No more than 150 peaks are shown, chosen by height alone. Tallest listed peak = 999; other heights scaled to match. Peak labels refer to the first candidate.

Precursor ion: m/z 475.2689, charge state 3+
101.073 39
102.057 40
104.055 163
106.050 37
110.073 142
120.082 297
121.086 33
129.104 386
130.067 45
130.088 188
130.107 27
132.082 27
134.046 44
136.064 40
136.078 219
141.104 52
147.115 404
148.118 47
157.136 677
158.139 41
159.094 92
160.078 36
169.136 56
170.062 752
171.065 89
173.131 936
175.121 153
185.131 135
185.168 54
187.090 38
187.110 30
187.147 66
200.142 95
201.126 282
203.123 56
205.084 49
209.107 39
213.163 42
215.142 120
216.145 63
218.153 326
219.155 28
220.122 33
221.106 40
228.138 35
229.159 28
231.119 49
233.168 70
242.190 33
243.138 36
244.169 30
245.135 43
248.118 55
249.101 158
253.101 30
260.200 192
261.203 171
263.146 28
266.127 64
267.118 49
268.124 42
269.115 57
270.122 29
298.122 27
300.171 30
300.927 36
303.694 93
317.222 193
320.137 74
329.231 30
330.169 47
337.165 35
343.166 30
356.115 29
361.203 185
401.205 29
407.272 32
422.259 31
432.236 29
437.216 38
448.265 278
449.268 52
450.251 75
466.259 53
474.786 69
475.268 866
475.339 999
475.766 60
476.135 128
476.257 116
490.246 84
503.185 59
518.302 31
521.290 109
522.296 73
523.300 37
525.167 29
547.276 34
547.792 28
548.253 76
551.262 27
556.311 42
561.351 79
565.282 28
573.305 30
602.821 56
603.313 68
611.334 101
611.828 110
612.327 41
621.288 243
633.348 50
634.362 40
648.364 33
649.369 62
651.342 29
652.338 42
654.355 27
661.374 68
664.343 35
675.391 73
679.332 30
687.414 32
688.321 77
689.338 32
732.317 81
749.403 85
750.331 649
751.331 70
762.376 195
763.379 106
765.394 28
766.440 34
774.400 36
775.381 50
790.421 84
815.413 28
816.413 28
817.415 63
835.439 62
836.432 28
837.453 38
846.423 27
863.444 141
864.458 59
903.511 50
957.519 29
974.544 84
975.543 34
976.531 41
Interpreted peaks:
- 147.115: y(1)
- 218.153: y(2)
- 317.222: y(3)
- 448.265: y(4)
- 561.351: y(5)
- 675.391: y(6)
- 790.421: y(7)
- 903.511: y(8)
- 974.544: y(9)
- 556.311: y(10)++
- 185.131: b(2)
- 450.251: b(4)
- 521.290: b(5)
- 749.403: b(7)
- 863.444: b(8)
- 976.531: b(9)
- 129.104: y(1)-H2O
- 130.088: y(1)-NH3
- 200.142: y(2)-H2O
- 201.126: y(2)-NH3
- 957.519: y(9)-NH3
- 547.792: y(10)-NH3++
- 611.334: y(11)-H2O++
- 611.828: y(11)-NH3++
- 846.423: b(8)-NH3
- 157.136: a(2)
- 422.259: a(4)
- 475.268: parent+++
- 337.165: internal QHA
- 343.166: internal LDN
- 101.073: immonium Q
- 104.055: immonium M
- 110.073: immonium H
- 130.107: y(1)-H2O isotope
- 148.118: y(1) isotope
- 158.139: a(2) isotope
- 219.155: y(2) isotope
- 449.268: y(4) isotope
- 522.296: b(5) isotope
- 523.300: b(5) 2nd isotope
- 612.327: y(11)-NH3++ isotope
- 975.543: y(9) isotope
Likeliest peptide: AIQHALDNLMVAK
Estimated probability: 0.99
Mods: none
Elemental formula: C62H106N18O18S
Calculated monoisotopic mass: 1422.7653 Da
Precursor mass error: +13.7 ppm
Matched intensity: 37%
Bond coverage: 11 of 12
Observed mass: 1422.785 Da
Residues whose order the peaks leave open: A1-I2
Looks chimeric with: SLEMEWR (2+, m/z 475.73): y(1) 175.121, b(3) 330.169, y(2) 361.203, y(3) 490.246, y(4) 621.288, y(5) 750.331

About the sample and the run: The digestion used trypsin. Instrument: Q Exactive HF-X; fragmentation: HCD.